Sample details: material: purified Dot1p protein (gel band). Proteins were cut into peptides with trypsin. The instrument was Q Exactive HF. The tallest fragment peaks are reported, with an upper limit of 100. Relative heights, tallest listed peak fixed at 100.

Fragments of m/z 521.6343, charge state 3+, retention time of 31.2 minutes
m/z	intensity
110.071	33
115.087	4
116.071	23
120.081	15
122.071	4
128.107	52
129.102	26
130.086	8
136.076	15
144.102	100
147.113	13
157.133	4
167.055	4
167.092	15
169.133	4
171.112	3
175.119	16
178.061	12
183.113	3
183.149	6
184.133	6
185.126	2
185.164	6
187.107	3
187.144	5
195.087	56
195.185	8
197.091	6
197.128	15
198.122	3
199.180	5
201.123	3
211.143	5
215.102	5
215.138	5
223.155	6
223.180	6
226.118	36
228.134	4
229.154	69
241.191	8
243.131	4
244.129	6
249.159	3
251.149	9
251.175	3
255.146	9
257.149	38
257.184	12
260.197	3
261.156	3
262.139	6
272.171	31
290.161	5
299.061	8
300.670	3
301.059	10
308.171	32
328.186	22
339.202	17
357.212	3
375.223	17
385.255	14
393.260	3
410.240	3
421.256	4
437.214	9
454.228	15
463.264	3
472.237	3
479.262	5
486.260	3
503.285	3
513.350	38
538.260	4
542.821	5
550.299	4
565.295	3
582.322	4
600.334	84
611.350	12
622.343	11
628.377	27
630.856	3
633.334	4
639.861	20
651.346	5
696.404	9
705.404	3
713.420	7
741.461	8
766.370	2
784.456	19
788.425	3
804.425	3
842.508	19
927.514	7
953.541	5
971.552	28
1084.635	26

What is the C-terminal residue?
R, that is, arginine.

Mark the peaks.
- y1 +R, 175.119
- y2 +P, 272.171
- y3 +I, 385.255
- y4 +K, 513.350
- y5 +D, 628.377
- y6 +I, 741.461
- y7 +T, 842.508
- y8 +E, 971.552
- y9 +L, 1084.635
- y9++, 542.821
- y10++ +H, 611.350
- b4, 479.262
- y2-NH3, 255.146
- y8-H2O, 953.541
- b7-H2O, 804.425
- a2, 199.180
- IDK internal, 357.212
- immonium H, 110.071

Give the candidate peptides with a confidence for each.
IIDHLETIDKIPR
Confidence: 0.99
Not ruled out: none close

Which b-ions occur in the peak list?
b4.

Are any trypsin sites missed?
It contains 1, located after K10.

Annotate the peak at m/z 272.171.
The peak at m/z 272.171 is y2: the last 2 residues (PR), charge 1+.

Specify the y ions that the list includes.
y1, y2, y3, y4, y5, y6, y7, y8, y9 and y10.